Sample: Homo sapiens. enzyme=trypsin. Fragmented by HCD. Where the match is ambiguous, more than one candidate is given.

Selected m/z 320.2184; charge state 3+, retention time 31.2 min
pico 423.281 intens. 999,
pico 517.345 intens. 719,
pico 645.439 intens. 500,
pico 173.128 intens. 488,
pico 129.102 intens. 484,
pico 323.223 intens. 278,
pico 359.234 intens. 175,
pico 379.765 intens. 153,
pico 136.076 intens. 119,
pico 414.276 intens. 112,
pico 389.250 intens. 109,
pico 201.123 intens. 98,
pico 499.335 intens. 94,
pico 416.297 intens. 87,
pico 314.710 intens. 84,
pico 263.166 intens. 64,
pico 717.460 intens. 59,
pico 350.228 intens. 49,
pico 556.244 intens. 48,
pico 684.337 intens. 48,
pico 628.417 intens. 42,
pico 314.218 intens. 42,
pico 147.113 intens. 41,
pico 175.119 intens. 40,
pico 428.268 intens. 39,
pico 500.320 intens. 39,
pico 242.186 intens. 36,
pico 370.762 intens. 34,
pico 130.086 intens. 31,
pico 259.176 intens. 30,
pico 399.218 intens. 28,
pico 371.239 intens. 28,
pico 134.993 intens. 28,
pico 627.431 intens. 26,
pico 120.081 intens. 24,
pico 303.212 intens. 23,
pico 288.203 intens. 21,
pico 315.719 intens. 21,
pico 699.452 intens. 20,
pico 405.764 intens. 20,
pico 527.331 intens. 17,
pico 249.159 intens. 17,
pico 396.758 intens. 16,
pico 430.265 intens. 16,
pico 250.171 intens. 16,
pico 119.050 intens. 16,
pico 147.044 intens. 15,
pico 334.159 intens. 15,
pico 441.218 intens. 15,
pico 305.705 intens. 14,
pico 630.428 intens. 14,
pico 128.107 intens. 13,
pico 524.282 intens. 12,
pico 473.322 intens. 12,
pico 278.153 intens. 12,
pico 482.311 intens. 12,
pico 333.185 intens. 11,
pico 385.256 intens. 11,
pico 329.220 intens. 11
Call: ISLKTLRK
Probability: 99%
Close rivals: n/a
Modifications: none
Formula: C43H83N13O11
Monoisotopic mass: 957.6335 Da
Precursor error: -0.1 ppm
Explained intensity: 80%
Backbone bonds with an ion: 7 of 7
Protein: Suppressor of cytokine signaling 6 (SOCS6, O14544)
Protein's organism: Homo sapiens
Measured neutral mass: 957.633 Da
Order not shown by the fragments: none
Ions assigned: y1 (147.113); y2 (303.212); y3 (416.297); y4 (517.345); y4^2+ (259.176); y5 (645.439); y5^2+ (323.223); y6^2+ (379.765); y7^2+ (423.281); b2 (201.123); y1-H2O (129.102); y1-NH3 (130.086); y4-H2O (499.335); y4-NH3 (500.320); y4-H2O^2+ (250.171); y5-H2O (627.431); y5-NH3 (628.417); y5-NH3^2+ (314.710); y6-H2O^2+ (370.762); y7-H2O^2+ (414.276); a2 (173.128); precursor-H2O^3+ (314.218); internal-LK (242.186); internal-SLK (329.220); internal-TLR (371.239); internal-SLKT (430.265)